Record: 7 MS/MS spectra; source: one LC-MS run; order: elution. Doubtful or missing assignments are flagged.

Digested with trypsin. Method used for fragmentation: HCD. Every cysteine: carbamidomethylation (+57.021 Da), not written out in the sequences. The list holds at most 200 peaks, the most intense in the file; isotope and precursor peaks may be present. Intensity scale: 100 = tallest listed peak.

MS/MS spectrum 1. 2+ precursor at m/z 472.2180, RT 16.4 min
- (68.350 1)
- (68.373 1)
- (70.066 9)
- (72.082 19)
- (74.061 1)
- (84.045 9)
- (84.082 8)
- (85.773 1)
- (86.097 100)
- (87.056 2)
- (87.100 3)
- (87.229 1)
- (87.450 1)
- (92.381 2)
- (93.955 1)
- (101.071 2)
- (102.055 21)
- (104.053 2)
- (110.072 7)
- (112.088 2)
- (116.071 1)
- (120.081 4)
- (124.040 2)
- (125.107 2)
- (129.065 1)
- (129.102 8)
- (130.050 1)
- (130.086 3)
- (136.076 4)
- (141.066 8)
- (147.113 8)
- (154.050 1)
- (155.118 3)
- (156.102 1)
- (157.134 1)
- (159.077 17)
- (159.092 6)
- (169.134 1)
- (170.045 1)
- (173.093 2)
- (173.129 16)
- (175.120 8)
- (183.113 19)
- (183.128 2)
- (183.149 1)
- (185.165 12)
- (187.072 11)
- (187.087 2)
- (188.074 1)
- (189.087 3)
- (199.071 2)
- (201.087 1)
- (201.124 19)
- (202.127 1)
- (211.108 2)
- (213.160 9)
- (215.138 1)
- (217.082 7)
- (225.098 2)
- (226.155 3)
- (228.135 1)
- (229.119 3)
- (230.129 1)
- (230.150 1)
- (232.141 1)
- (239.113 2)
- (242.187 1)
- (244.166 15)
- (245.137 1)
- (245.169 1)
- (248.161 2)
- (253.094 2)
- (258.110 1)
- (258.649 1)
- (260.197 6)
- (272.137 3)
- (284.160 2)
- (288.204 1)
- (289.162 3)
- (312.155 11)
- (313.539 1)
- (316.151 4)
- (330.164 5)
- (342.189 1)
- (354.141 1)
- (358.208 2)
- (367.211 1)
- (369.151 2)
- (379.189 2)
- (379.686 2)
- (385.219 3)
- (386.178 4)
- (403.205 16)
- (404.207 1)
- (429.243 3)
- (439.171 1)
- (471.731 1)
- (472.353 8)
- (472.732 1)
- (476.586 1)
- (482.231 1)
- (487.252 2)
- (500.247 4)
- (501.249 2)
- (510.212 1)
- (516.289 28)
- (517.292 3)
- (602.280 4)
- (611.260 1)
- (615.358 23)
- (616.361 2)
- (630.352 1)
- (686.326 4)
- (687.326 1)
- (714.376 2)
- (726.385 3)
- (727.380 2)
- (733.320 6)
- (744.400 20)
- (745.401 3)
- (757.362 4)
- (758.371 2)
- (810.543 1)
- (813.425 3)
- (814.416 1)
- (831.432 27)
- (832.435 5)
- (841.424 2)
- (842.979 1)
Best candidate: GEAWDHTK
Probability correct: 90%
Other candidates: n/a
Mods: none
Molecular formula: C41H58N12O14
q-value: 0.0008
Cleavage: one end was not made by the enzyme
Stretches of unproven order: G1-E2
Annotation:
y1	147.113
y2	248.161
y3	385.219
y4	500.247
y5	686.326
y6	757.362
y6(2+)	379.189
b2	187.072
b3	258.110
y1-H2O	129.102
y1-NH3	130.086
y2-H2O	230.150
y3-H2O	367.211
a2	159.077
imm T	74.061
imm E-H2O	84.045
imm K-NH3	84.082
imm E	102.055
imm H	110.072
imm W	159.092
b2 iso1	188.074
y4 iso1	501.249
y5 iso1	687.326
y6 iso1	758.371

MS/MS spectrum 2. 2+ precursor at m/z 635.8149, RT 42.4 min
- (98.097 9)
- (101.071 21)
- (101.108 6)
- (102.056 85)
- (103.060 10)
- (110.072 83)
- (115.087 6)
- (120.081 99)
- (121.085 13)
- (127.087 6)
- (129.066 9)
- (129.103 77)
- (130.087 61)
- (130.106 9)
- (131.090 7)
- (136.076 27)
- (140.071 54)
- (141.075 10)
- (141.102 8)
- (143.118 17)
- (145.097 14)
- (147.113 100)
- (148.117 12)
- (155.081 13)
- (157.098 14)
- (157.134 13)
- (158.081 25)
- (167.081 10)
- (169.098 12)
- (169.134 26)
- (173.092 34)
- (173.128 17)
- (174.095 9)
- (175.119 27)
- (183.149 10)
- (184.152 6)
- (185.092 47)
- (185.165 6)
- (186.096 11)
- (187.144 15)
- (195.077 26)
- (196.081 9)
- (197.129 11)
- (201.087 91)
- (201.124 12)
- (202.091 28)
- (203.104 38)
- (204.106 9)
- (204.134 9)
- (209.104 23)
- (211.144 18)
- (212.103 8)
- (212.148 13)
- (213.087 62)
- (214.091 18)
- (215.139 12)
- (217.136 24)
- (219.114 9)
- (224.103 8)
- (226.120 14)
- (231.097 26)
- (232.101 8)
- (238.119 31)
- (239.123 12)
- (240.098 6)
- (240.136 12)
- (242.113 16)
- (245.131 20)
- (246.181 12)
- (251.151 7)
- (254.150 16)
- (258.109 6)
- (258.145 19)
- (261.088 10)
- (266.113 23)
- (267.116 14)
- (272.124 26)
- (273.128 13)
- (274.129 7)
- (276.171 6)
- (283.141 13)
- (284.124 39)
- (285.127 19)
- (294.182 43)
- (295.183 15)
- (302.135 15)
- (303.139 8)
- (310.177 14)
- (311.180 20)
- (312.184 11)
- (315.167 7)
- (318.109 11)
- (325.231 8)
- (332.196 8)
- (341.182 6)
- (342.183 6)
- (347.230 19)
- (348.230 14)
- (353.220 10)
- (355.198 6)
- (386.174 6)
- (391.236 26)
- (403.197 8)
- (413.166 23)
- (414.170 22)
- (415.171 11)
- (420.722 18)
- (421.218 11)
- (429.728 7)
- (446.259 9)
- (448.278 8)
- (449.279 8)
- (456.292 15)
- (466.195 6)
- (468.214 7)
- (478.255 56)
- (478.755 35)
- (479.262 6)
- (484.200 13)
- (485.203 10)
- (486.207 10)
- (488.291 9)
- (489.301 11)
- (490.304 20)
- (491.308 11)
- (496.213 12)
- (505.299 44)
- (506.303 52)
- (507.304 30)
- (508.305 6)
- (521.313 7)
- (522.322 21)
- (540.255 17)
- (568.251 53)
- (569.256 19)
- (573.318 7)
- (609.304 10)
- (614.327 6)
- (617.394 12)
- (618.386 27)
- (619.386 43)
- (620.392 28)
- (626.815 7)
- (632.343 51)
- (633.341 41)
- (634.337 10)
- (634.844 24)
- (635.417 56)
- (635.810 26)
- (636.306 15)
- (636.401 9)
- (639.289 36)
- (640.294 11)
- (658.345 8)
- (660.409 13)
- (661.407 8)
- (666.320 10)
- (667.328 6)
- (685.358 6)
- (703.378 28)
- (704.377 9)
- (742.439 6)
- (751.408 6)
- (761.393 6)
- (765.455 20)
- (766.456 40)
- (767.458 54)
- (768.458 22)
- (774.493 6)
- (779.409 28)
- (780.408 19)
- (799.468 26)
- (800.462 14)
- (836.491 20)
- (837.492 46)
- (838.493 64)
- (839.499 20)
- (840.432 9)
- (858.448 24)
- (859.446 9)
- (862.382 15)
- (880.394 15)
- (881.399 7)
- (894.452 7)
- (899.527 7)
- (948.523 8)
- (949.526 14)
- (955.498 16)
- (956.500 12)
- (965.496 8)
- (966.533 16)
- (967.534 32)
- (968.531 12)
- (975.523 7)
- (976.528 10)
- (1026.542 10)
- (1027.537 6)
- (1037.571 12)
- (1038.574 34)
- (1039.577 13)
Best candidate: YN[-17.0265]GIHAPGSPFK
Probability correct: 70%
Other candidates: n/a
Annotation:
y1	147.113
y2	294.182
y3	391.236
y6	632.343
y7	703.378
y8	840.432
y8(2+)	420.722
b2	261.088
b3	318.109
b5	568.251
b6	639.289
b9	880.394
y1-H2O	129.103
y1-NH3	130.087
y2-H2O	276.171
y6-H2O	614.327
b9-H2O	862.382
a5	540.255
parent-H2O(2+)	626.815
parent(2+)	635.810
int PGS-H2O	224.103
int APG	226.120
int PGS	242.113
imm K	101.108
imm H	110.072
imm F	120.081
imm Y	136.076
imm F iso1	121.085
y1-H2O iso1	130.106
y1-NH3 iso1	131.090
y1 iso1	148.117
y2 iso1	295.183
b5 iso1	569.256
y6 iso1	633.341
b6 iso1	640.294
y7 iso1	704.377
b9 iso1	881.399

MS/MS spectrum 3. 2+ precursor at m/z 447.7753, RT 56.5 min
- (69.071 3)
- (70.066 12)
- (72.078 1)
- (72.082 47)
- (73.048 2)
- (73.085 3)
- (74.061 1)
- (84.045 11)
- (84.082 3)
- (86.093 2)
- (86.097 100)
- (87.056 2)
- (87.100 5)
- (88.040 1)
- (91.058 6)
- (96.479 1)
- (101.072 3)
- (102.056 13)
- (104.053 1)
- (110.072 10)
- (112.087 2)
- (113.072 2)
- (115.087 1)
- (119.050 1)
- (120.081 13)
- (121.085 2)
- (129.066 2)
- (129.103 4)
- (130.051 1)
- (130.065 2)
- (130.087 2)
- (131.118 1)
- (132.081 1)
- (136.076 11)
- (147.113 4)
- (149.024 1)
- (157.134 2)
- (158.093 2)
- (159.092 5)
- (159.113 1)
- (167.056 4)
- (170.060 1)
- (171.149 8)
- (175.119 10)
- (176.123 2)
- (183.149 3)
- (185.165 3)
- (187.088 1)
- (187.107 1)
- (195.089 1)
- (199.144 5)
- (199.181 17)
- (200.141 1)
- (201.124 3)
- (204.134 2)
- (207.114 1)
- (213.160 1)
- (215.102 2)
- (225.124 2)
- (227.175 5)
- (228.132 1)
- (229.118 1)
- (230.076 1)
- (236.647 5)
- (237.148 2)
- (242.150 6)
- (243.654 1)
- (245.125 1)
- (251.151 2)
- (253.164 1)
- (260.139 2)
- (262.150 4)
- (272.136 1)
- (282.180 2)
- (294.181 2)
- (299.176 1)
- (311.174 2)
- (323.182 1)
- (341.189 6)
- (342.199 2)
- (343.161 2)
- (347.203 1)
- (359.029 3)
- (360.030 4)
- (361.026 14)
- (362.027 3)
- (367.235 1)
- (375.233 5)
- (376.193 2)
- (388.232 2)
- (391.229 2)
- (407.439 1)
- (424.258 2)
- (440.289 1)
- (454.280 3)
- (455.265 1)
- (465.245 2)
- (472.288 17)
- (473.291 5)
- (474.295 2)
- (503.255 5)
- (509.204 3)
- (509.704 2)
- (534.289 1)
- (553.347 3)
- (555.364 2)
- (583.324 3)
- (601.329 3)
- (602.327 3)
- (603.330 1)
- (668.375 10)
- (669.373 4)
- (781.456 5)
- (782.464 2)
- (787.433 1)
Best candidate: ILDVLHGK
Probability correct: 95%
Other candidates: n/a
Mods: none
Molecular formula: C41H71N11O11
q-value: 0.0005
Cleavage: one end was not made by the enzyme
Stretches of unproven order: none
Annotation:
y1	147.113
y2	204.134
y3	341.189
y4	454.280
y5	553.347
y6	668.375
y7	781.456
y7(2+)	391.229
b2	227.175
b3	342.199
y1-H2O	129.103
y1-NH3	130.087
y2-NH3	187.107
y3-H2O	323.182
a2	199.181
int VL-CO	185.165
int HG	195.089
int LD-CO	201.124
int VL	213.160
int DV	215.102
int LD	229.118
int LH	251.151
int DVLH	465.245
imm V	72.082
imm K-NH3	84.082
imm L/I	86.097
imm D	88.040
imm H	110.072
imm V iso1	73.085
imm L/I iso1	87.100
y6 iso1	669.373
y7 iso1	782.464

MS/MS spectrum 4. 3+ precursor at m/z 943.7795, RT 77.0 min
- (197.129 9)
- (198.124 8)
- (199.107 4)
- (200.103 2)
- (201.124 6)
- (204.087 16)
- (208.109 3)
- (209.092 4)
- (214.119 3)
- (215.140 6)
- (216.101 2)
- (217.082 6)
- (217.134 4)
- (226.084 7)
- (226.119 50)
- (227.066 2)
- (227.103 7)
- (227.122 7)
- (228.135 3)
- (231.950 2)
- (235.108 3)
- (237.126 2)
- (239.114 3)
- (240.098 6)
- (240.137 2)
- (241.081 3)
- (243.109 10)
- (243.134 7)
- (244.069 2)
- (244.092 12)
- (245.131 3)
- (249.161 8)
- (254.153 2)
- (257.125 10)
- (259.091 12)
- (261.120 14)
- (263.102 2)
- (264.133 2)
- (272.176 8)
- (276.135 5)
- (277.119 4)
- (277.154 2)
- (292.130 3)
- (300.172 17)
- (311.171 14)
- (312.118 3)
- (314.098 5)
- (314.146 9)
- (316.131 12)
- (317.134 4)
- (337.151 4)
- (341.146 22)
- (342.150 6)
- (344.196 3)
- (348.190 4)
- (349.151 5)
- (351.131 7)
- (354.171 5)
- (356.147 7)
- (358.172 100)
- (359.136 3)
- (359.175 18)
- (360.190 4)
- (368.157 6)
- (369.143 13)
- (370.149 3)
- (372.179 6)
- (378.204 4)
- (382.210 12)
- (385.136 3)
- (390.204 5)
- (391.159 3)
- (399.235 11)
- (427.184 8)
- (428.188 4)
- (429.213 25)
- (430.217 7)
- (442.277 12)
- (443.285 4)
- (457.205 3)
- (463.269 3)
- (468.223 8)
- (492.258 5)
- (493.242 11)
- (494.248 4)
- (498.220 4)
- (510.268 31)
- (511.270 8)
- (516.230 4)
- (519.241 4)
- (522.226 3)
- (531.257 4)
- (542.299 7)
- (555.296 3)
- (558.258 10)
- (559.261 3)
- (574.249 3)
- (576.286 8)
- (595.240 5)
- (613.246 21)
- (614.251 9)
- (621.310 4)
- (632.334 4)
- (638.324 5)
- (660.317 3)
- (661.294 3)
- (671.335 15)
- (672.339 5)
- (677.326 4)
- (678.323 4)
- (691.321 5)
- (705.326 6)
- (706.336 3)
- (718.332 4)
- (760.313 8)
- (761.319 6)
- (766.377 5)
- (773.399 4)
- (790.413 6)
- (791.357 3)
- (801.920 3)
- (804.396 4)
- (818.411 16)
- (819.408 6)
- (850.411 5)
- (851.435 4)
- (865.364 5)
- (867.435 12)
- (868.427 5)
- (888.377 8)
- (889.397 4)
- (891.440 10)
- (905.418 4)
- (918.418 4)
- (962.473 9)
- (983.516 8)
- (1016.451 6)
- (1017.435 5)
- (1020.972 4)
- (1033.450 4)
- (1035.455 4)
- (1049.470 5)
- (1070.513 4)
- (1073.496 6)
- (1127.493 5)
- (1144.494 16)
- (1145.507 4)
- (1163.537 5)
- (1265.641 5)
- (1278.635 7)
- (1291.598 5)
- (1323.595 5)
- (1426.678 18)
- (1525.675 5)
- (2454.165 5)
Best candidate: IWELEFPEEAADFQQQPVNAQPQN via the M+1 peak
Probability correct: 85%
Other candidates: n/a
Mods: none
Molecular formula: C127H182N32O42
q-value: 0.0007
Stretches of unproven order: I1-W2, P7-Q16, P17-Q21, Q23-N24
Annotation:
y2	261.120
y3	358.172
y8	867.435
b2	300.172
b3	429.213
b4	542.299
b5	671.335
b6	818.411
y2-H2O	243.109
y2-NH3	244.092
y3-NH3	341.146
y4-H2O	468.223
y8-NH3	850.411
a2	272.176
a6	790.413
int PVN	311.171
int NAQ	314.146
int PEE	356.147
int ELE	372.179
int PVNA	382.210
int LEF	390.204
int PEEA	427.184
int PEEAA	498.220
int PVNAQ	510.268
int WELE	558.258
int PEEAAD	613.246
y3-NH3 iso1	342.150
y3 iso1	359.175
int PEEA iso1	428.188
b3 iso1	430.217
int PVNAQ iso1	511.270
int WELE iso1	559.261
int PEEAAD iso1	614.251
b5 iso1	672.339
b6 iso1	819.408

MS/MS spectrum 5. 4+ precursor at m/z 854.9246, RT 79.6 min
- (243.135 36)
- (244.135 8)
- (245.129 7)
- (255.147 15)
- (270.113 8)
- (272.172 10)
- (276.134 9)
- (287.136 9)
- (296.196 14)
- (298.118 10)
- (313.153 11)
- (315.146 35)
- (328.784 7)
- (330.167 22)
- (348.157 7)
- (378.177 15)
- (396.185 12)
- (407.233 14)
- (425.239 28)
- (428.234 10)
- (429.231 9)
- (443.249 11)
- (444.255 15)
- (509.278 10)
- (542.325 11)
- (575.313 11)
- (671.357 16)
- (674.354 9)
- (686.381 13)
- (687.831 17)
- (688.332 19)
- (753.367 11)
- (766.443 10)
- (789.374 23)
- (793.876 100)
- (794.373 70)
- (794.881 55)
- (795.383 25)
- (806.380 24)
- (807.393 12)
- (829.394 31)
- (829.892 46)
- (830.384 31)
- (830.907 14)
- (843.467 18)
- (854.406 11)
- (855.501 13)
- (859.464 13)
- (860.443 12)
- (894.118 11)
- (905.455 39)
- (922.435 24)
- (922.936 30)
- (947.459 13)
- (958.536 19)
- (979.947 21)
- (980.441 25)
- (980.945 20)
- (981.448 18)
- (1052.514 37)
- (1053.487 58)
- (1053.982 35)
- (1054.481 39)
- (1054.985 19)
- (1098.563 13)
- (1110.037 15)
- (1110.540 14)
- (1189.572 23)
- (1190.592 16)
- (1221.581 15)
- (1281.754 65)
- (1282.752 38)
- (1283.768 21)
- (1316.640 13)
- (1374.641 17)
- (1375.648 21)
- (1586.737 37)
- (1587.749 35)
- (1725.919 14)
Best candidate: EIISIEVPNTTLFDWAPDGQHFVTCTTAPR via the M+1 peak
Probability correct: 98%
Other candidates: n/a
Mods: only the fixed ones
Molecular formula: C153H231N39O48S
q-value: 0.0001
Stretches of unproven order: E1-I2, I3-S4, I5-V7, P8-T11, P17-D18, G19-Q20, T24-T26, T27-A28, P29-R30
Annotation:
y2	272.172
y4	444.255
y7	806.380
y8	905.455
y9	1052.514
y10	1189.572
y12	1374.641
y12(2+)	687.831
y14	1586.737
y14(2+)	793.876
y15(2+)	829.394
y16(2+)	922.435
y17(2+)	979.947
y18(2+)	1053.487
y19(2+)	1110.037
y23(2+)	1316.640
b2	243.135
b4	443.249
y2-NH3	255.147
b4-H2O	425.239
b7-H2O	766.443
int PNT	313.153
int SIE	330.167
int PNTTLF	674.354
y12(2+) iso1	688.332
y14(2+) iso1	794.373
y14(2+) iso2	794.881
y14(2+) iso3	795.383
y15(2+) iso1	829.892
y16(2+) iso1	922.936
y17(2+) iso1	980.441
y17(2+) iso2	980.945
y17(2+) iso3	981.448
y18(2+) iso1	1053.982
y18(2+) iso2	1054.481
y18(2+) iso3	1054.985
y19(2+) iso1	1110.540
y12 iso1	1375.648
y14 iso1	1587.749

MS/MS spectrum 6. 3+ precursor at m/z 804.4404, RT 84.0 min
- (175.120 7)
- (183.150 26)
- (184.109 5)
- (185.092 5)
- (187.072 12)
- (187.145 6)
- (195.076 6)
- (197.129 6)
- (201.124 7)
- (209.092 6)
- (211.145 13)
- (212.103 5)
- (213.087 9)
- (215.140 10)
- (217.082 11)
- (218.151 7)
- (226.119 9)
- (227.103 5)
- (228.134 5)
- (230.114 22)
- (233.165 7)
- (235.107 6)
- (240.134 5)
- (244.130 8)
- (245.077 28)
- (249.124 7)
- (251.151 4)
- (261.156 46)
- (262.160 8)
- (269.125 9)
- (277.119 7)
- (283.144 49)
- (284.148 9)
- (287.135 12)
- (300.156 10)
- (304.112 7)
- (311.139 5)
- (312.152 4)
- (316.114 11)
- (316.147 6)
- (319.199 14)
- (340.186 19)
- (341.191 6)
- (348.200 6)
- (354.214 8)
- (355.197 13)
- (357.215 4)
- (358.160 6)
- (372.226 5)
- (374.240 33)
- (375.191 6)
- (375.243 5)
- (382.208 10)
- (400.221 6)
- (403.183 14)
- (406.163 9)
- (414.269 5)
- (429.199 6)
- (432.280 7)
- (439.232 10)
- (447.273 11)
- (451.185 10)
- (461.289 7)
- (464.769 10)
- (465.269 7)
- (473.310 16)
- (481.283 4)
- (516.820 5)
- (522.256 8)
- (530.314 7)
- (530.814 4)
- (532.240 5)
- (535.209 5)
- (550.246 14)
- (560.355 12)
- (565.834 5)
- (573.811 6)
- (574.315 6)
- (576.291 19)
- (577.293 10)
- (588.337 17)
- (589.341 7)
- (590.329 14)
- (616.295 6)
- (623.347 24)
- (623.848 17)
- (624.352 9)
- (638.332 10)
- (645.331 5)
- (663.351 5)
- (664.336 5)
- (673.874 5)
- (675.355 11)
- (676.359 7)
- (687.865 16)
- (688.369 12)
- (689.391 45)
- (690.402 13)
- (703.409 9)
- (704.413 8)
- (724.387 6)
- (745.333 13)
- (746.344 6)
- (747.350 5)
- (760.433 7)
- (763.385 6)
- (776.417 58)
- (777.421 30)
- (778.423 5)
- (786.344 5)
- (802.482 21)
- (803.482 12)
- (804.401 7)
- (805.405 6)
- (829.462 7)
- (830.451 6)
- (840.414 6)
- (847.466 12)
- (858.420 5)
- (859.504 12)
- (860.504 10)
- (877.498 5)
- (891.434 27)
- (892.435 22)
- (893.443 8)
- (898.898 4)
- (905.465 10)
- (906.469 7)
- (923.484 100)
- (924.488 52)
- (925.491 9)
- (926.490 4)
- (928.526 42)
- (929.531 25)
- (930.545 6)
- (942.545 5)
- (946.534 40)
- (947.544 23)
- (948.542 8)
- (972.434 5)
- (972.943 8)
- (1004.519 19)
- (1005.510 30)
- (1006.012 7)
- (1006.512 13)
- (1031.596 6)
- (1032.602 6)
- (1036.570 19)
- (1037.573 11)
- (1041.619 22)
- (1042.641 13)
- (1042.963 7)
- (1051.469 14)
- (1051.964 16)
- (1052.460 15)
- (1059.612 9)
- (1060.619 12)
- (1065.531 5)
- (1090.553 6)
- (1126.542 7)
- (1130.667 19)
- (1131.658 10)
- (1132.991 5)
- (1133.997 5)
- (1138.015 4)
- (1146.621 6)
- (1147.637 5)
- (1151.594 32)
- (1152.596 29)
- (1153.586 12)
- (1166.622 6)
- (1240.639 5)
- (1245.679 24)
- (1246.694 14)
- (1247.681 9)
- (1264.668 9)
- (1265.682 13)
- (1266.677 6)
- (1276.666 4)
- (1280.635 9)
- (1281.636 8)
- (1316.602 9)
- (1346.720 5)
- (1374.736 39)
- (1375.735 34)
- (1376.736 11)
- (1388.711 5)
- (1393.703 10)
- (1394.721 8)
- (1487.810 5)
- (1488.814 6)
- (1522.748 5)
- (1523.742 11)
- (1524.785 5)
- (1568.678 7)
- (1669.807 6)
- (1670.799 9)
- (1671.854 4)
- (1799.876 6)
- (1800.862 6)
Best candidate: VPIHLELGSLADEIFSTDVINK via the M+1 peak
Probability correct: 99%
Other candidates: n/a
Mods: none
Molecular formula: C109H176N26O35
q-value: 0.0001
Stretches of unproven order: V1-P2, I3-H4, S16-T17, N21-K22
Annotation:
y2	261.156
y3	374.240
y4	473.310
y5	588.337
y7	776.417
y8	923.484
y9	1036.570
y11	1280.635
b2	197.129
b4	447.273
b5	560.355
b6	689.391
b7	802.482
b8	859.504
b9	946.534
b10	1059.612
b10(2+)	530.314
b11	1130.667
b11(2+)	565.834
b12	1245.679
b12(2+)	623.347
b13	1374.736
b13(2+)	687.865
b14	1487.810
y2-NH3	244.130
y3-NH3	357.215
y8-H2O	905.465
b9-H2O	928.526
b9-H2O(2+)	464.769
b10-H2O	1041.619
int PI-CO	183.150
int AD	187.072
int SL	201.124
int PI	211.145
int TD	217.082
int IN	228.134
int FS	235.107
int DE	245.077
int IH	251.151
int ELG	300.156
int STD	304.112
int ADE	316.114
int DEI	358.160
int STDV	403.183
int LADE	429.199
int FSTD	451.185
int PIHL	461.289
int PIHLE	590.329
y2 iso1	262.160
y3 iso1	375.243
b9-H2O(2+) iso1	465.269
b10(2+) iso1	530.814
y5 iso1	589.341
b12(2+) iso1	623.848
b12(2+) iso2	624.352
b13(2+) iso1	688.369
y7 iso1	777.421
y7 iso2	778.423
b7 iso1	803.482
b8 iso1	860.504
y8-H2O iso1	906.469
y8 iso1	924.488
y8 iso2	925.491
y8 iso3	926.490
b9-H2O iso1	929.531
b9 iso1	947.544
b9 iso2	948.542
y9 iso1	1037.573
b10 iso1	1060.619
y11 iso1	1281.636
b13 iso1	1375.735
b13 iso2	1376.736
b14 iso1	1488.814

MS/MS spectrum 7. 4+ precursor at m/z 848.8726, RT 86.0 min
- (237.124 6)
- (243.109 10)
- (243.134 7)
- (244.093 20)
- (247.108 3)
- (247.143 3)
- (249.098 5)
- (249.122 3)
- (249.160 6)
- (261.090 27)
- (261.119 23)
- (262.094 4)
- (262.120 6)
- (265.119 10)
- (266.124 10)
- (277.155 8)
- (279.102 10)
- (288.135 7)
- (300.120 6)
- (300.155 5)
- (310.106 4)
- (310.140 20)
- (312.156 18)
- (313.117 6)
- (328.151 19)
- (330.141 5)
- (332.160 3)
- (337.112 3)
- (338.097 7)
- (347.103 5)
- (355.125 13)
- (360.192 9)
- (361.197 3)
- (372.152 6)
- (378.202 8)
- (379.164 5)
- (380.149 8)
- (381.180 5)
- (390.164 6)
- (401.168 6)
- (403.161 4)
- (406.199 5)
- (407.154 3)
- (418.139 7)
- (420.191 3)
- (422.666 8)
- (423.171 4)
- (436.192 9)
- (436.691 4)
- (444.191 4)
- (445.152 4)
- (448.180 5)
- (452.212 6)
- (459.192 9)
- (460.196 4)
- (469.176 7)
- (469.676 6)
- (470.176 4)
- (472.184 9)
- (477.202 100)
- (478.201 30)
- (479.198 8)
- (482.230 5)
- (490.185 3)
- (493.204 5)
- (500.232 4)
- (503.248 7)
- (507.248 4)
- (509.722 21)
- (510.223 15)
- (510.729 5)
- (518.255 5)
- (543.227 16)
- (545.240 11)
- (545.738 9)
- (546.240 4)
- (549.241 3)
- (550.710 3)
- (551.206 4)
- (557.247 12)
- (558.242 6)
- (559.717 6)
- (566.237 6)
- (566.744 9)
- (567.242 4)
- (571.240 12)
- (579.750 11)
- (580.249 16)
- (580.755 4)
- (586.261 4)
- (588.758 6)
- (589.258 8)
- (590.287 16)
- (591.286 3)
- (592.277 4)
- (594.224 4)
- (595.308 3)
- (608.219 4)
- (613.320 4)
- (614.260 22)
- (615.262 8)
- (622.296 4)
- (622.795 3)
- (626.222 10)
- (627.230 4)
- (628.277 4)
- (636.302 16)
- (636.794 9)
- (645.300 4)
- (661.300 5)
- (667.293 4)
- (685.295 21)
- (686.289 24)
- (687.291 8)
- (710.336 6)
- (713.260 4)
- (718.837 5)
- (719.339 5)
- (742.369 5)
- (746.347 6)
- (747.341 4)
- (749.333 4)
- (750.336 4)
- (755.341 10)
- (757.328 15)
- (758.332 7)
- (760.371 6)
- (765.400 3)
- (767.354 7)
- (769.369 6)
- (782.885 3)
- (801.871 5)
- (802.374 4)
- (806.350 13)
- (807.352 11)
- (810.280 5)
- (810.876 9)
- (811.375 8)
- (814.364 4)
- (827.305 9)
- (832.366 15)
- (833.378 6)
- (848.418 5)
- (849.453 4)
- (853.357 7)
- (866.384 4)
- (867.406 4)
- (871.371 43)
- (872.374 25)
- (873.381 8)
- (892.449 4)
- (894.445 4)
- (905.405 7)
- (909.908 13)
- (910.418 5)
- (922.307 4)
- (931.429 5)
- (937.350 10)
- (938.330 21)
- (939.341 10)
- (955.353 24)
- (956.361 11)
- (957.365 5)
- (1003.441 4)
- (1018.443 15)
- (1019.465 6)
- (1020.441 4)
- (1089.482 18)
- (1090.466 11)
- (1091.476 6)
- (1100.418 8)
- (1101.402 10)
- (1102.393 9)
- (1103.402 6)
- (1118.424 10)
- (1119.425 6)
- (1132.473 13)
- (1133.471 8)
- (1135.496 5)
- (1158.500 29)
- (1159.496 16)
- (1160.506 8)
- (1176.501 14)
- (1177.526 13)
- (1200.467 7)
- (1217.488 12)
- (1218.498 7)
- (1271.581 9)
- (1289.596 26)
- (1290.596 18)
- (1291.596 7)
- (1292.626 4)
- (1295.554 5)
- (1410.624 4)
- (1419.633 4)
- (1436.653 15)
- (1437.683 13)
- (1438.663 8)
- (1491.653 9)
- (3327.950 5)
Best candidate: QSSCYSNQYVPVDCAAAFGNEYITYIENQ via the M+1 peak
Probability correct: 85%
Other candidates: n/a
Mods: only the fixed ones
Molecular formula: C147H211N37O52S2
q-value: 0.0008
Stretches of unproven order: Q1-Y5, P11-I23, T24-Y25, N28-Q29
Annotation:
y2	261.119
y3	390.164
y4	503.248
y6	767.354
b5	626.222
b6	713.260
b7	827.305
b8	955.353
b9	1118.424
b10	1217.488
y2-H2O	243.109
y2-NH3	244.093
y3-H2O	372.152
y6-H2O	749.333
b4-H2O	445.152
b5-H2O	608.219
b7-NH3	810.280
b8-H2O	937.350
b8-NH3	938.330
b9-H2O	1100.418
b9-NH3	1101.402
b10-NH3	1200.467
y2 iso1	262.120
b5 iso1	627.230
y6-H2O iso1	750.336
b8-NH3 iso1	939.341
b8 iso1	956.361
b8 iso2	957.365
b9 iso1	1119.425
b10 iso1	1218.498